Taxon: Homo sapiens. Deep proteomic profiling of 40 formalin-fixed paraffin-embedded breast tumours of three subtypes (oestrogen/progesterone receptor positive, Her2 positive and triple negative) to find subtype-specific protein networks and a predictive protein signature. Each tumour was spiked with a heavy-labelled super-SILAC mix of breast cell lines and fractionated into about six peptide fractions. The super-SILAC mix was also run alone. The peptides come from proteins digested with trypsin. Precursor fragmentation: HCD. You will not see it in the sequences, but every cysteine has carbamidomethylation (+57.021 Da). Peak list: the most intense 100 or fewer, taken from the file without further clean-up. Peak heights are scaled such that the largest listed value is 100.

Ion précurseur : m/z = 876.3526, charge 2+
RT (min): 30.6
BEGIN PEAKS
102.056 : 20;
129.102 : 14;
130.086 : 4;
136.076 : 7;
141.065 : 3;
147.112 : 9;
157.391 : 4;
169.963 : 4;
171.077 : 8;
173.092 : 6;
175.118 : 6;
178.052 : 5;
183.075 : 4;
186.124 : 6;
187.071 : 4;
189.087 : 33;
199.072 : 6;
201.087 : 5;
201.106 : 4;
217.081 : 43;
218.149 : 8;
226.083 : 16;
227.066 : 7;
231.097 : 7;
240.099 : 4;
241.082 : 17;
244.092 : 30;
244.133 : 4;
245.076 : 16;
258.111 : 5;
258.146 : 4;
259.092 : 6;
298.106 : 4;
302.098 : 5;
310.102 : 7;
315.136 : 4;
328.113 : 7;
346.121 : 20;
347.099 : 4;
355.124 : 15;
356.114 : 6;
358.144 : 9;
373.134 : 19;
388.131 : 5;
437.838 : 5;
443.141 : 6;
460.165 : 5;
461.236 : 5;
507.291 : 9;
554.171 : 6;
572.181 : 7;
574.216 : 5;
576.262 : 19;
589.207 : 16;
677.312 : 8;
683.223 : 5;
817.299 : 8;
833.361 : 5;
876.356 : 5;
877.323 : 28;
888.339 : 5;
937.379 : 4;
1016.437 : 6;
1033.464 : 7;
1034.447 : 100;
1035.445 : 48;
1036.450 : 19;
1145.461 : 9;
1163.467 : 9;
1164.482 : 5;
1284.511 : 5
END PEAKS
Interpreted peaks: 147.112 y1 +K, 218.149 y2 +A, 461.236 y4 +QN(deam), 576.262 y5 +D, 677.312 y6 +T, 937.379 y8 +ME, 1034.447 y9 +P, 1163.467 y10 +E, 217.081 b2 +SE, 346.121 b3 +E, 460.165 b4 +N, 589.207 b5 +E, 129.102 y1-H2O, 130.086 y1-NH3, 1016.437 y9-H2O, 1145.461 y10-H2O, 199.072 b2-H2O, 328.113 b3-H2O, 443.141 b4-NH3, 572.181 b5-NH3, 189.087 a2, 187.071 N(deam)A internal, 226.083 EN-H2O internal, 231.097 ET internal, 241.082 EE-H2O internal, 244.092 EN internal, 259.092 EE internal, 355.124 EEN-H2O internal, 358.144 EPM internal, 373.134 EEN internal, 574.216 PMETD internal, 102.056 Imm-E, 1035.445 y9 isotope, 1036.450 y9 2nd isotope
Ranked matches:
  SEENEEPMETDQN(deam)AK (55%)
  SEENEEPMETDQ(deam)NAK (40%)